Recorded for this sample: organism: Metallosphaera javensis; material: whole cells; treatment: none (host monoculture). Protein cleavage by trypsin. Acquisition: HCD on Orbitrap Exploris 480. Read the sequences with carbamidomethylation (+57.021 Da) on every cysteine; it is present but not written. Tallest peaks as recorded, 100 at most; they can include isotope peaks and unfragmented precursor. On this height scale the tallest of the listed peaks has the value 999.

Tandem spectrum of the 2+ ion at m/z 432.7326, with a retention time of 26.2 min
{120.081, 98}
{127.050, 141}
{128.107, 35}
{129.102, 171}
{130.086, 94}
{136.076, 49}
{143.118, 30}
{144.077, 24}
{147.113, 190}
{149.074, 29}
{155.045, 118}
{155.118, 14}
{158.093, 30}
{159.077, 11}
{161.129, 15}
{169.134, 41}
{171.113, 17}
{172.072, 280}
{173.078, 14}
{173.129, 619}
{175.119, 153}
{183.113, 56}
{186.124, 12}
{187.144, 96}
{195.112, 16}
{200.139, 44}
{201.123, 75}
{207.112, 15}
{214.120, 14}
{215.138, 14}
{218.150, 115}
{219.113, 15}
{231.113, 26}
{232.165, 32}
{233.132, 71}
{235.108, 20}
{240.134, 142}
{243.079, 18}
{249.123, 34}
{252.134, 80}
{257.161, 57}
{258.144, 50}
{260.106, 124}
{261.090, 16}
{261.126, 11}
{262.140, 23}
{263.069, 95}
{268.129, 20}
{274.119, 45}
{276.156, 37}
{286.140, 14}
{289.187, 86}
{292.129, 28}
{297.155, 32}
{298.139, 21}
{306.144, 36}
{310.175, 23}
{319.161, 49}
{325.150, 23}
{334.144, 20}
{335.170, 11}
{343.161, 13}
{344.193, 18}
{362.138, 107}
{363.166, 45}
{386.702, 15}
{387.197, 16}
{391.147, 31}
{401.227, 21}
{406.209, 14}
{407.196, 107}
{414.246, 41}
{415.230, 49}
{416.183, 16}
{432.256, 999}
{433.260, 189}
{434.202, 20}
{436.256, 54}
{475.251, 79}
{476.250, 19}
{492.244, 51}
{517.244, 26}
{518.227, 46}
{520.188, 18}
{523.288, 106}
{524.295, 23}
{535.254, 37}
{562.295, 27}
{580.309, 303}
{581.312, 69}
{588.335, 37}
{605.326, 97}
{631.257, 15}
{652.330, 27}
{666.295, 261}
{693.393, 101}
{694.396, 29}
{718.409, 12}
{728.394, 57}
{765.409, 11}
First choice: GNLGSFAAK [secure]
Intensity explained: 35% | Cleavages seen: 7 of 8 | Neutral mass: 863.451 Da | Cleavage: one end was not made by the enzyme | Residues whose order the peaks leave open: G1-N2
Fragment annotation:
- 147.11: y1 +K
- 218.15: y2 +A
- 289.19: y3 +A
- 436.26: y4 +F
- 523.29: y5 +S
- 580.31: y6 +G
- 693.39: y7 +L
- 172.07: b2 +GN
- 129.10: y1-18
- 130.09: y1-17
- 200.14: y2-18
- 201.12: y2-17
- 562.30: y6-18
- 155.05: b2-17
- 268.13: b3-17
- 325.15: b4-17
- 144.08: a2
- 257.16: a3
- 240.13: LGS-18 internal
- 258.14: LGS internal
- 274.12: GSF-18 internal
- 292.13: GSF internal
- 306.14: SFA internal
- 363.17: GSFA internal
- 120.08: immonium F
- 524.30: y5 13C
- 581.31: y6 13C
- 694.40: y7 13C